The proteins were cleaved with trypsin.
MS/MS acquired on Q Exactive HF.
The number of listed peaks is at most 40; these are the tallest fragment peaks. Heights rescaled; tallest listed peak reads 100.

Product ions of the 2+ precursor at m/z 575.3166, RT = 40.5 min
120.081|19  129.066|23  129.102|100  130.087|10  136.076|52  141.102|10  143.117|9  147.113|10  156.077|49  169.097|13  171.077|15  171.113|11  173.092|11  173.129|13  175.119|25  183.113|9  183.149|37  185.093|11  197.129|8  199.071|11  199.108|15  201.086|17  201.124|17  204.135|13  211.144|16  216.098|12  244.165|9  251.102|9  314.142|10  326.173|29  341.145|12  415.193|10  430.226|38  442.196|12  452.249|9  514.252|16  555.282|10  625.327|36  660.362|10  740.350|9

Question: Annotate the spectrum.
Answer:
156.08  y1
314.14  y3
415.19  y4
625.33  y6
740.35  y7
183.11  b2-17

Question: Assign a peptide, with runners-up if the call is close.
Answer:
1. KAPLDPLTSAH, probability 0.99